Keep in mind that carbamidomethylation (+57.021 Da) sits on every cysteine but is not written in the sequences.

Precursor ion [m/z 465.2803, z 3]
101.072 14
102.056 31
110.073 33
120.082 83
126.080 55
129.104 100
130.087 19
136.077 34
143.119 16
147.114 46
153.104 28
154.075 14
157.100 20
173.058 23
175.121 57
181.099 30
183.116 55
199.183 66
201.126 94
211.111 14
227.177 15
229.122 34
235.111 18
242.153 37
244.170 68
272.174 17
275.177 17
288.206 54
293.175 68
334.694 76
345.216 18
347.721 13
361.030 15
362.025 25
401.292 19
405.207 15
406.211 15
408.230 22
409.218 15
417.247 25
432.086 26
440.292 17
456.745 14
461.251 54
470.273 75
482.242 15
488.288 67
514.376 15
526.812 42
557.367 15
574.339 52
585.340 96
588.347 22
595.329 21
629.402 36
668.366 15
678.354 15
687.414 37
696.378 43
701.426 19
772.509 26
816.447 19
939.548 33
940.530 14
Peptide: EVIIGSTHVLTPK - firm, 99%
Molecular formula: C63H108N16O19
Calculated mass: 1392.7977 Da
Mass error: +15.3 ppm
Matched intensity: 32%
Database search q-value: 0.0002
Protein's organism: Homo sapiens
Neutral mass: 1392.819 Da
Specificity: one end was not made by the enzyme
Stretches of unproven order: E1-V2, G5-T7, V9-L10
Ions assigned: 129.104 is y1-18 | 201.126 is a2 | 470.273 is y9(2+) | 244.170 is y2 | 574.339 is y11-18(2+) | 147.114 is y1 | 526.812 is y10(2+) | 229.122 is b2 | 110.073 is immonium H | 939.548 is y9 | 102.056 is a1 | 130.087 is y1-17 | 345.216 is y3 | 440.292 is y4-18 | 557.367 is y5 | 211.111 is b2-18 | 347.721 is y6(2+)

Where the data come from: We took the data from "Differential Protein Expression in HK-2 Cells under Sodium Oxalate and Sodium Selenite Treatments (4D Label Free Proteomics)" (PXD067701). Biological source: Homo sapiens. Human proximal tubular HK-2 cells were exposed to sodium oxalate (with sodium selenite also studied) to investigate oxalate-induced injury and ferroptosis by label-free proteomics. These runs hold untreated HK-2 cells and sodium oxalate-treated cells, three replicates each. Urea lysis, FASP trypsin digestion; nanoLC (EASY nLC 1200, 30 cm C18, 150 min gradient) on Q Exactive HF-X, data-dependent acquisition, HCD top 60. Sample details: strain: HK-2; material: cells; treatment: sodium oxalate. Digestion enzyme: trypsin. The data were collected using HCD fragmentation.